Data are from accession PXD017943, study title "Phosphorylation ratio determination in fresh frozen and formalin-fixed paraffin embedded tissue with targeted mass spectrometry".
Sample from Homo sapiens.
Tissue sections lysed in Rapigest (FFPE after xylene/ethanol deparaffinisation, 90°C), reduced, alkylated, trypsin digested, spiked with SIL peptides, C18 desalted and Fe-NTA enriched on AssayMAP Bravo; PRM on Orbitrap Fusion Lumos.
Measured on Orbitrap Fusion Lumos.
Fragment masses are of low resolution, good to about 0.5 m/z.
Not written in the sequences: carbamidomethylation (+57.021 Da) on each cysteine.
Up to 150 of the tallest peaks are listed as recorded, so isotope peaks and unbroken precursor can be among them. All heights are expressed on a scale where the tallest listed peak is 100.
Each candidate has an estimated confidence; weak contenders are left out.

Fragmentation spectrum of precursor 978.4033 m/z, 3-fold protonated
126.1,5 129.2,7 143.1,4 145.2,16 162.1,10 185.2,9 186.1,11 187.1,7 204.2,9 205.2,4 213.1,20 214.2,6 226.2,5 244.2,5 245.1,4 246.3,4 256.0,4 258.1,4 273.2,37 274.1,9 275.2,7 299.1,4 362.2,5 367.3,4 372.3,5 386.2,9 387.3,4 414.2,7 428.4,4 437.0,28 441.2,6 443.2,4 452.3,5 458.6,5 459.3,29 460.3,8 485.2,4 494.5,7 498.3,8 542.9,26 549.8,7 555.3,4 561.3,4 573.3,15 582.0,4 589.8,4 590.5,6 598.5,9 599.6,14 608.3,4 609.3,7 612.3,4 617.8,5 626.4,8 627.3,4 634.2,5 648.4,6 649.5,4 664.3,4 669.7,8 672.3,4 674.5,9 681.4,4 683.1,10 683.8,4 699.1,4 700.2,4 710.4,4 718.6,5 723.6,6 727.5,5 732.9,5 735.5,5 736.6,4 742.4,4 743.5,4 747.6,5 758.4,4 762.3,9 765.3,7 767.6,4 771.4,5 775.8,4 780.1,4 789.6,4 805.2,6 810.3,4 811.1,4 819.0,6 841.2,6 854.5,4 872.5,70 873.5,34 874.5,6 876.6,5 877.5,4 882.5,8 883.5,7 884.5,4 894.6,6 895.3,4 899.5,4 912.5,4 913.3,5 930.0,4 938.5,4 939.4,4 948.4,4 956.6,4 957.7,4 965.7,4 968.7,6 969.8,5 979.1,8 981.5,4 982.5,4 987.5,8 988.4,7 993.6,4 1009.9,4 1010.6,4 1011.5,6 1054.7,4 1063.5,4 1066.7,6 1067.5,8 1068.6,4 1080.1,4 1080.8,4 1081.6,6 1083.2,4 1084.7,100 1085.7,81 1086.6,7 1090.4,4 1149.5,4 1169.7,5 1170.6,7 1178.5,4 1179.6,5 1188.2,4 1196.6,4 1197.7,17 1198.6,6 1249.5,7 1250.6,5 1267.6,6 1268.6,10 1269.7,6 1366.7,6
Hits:
#1 EEGS(+79.97)LS(+79.97)DTEADAVSGQLPDPTTNPSAGK: 0.45
#2 EEGSLS(+79.97)DT(+79.97)EADAVSGQLPDPTTNPSAGK: 0.25
#3 EEGS(+79.97)LSDT(+79.97)EADAVSGQLPDPTTNPSAGK: 0.20
Positional isomers that this scan does not fully resolve.
Protein: Leucine-rich repeat-containing protein 47 (LRRC47, Q8N1G4)
Species: Homo sapiens
Peak assignments, assuming the first:
y_2-H2O+	186.1
y_2+	204.2
y_4+	362.2
y_9++	437.0
y_5+	459.3
y_5+ M+1	460.3
b_5-H3PO4+	498.3
y_11++	542.9
y_6+	573.3
y_12++	599.6
y_7+	674.5
y_14-H2O++ or b_12++	683.1
y_9-H2O+	854.5
y_9+	872.5
y_9+ M+1	873.5
y_10+	987.5
y_11-NH3+	1067.5
y_11-NH3+ M+1	1068.6
y_11+	1084.7
y_11+ M+1	1085.7
y_12+	1197.7
y_12+ M+1	1198.6
b_12-H3PO4+	1267.6